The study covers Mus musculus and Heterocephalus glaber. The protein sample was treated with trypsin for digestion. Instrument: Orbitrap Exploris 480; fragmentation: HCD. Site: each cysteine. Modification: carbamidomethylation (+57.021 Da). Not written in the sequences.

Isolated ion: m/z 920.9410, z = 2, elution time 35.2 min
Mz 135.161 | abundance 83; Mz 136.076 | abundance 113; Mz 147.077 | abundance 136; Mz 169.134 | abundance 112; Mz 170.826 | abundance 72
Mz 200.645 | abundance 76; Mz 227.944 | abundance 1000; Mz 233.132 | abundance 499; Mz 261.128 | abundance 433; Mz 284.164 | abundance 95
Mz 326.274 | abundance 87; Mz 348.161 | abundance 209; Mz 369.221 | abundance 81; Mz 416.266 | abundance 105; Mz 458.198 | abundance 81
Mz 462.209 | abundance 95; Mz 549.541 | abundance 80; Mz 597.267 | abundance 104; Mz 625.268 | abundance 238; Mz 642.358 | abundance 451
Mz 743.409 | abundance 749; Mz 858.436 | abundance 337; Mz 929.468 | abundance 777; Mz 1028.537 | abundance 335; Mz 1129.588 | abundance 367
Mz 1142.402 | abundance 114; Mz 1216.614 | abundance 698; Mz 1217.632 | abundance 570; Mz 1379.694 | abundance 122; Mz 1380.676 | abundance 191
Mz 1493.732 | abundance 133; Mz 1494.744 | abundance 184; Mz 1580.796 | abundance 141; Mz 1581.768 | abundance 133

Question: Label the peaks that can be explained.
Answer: y3 +IQR = 416.266; y5 +PE = 642.358; y6 +T = 743.409; y7 +D = 858.436; y8 +A = 929.468; y9 +V = 1028.537; y10 +T = 1129.588; y11 +S = 1216.614; y12 +Y = 1379.694; y13 +N = 1493.732; b2 +M(ox)L = 261.128; b3 +S = 348.161; b4 +N = 462.209; b5 +Y = 625.268; b3-64 = 284.164; a2 = 233.132; imm(Y) = 136.076; y13 13C = 1494.744

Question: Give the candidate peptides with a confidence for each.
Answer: M(ox)LSNYSTVADTPEIQR (confidence 99%)

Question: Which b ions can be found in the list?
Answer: b2, b3, b4 and b5.

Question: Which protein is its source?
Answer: Nebulette isoform X2 (Nebl, A0AAX6REK6, Heterocephalus glaber), residues 568 to 583 (shared; other genes: 1).

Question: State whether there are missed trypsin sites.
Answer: It has none.